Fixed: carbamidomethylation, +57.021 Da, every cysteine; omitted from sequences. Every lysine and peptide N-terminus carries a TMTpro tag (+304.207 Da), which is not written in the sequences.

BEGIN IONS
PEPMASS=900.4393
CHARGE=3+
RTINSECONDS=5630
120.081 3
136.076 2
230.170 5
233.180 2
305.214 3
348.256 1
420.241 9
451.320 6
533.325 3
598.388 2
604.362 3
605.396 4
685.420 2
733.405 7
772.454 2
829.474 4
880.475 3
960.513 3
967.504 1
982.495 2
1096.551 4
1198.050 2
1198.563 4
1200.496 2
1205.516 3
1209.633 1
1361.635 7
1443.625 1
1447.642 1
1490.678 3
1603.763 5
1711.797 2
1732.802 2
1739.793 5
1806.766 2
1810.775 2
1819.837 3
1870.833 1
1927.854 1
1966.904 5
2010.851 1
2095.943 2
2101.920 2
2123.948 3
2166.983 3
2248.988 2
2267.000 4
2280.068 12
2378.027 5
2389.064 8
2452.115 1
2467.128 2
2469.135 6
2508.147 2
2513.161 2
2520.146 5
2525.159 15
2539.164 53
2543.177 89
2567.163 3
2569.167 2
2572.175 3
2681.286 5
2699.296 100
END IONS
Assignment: not identified
Neutral mass: 2698.296 Da

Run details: This sample is of Rattus norvegicus origin. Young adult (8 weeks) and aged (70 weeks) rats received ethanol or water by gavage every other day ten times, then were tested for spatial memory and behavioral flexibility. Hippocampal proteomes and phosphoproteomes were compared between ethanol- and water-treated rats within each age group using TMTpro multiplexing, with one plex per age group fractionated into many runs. The sample: material: hippocampus; time: young adult (8 weeks old at start); tmt mix: ethanol gavage and water gavage rats; fraction: 18. Digestion was done with trypsin. The instrument was Q Exactive HF.